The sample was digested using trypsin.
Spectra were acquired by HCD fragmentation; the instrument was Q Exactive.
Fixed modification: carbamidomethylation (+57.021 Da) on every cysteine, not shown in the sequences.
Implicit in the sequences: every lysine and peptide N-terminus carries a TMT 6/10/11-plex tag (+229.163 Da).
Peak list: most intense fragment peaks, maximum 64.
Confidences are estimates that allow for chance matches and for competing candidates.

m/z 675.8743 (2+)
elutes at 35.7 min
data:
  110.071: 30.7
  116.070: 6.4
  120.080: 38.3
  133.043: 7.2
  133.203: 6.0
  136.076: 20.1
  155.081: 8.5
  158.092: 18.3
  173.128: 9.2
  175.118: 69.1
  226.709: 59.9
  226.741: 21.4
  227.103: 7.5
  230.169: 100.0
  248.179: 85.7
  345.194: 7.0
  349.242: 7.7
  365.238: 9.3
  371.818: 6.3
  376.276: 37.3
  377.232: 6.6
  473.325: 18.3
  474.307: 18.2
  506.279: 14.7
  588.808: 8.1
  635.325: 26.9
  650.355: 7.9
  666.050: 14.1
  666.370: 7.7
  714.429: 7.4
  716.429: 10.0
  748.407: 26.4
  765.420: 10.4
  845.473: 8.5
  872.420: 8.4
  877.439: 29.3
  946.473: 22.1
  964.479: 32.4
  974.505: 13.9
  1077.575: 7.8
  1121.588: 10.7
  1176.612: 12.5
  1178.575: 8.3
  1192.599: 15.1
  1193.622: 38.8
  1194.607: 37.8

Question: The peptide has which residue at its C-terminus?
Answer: Arginine (R)

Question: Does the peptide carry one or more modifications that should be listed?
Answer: No modifications to list.

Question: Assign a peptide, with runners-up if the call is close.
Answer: FEELESIVR
Estimated probability: 99%
Next best: none found

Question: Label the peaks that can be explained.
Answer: 120.080 = Imm-F, 158.092 = y1-17, 175.118 = y1, 230.169 = whole tag, 349.242 = a1, 377.232 = b1, 474.307 = y4, 506.279 = b2, 635.325 = b3, 716.429 = y6, 748.407 = b4, 845.473 = y7, 877.439 = b5, 946.473 = b6-18, 964.479 = b6, 974.505 = y8, 1077.575 = b7, 1176.612 = b8

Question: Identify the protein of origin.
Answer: Protein OBERON 4 (OBE4, Q84TI3), residues 1056 to 1064 (shared; other genes: 4).

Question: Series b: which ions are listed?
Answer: b1, b2, b3, b4, b5, b6, b7 and b8.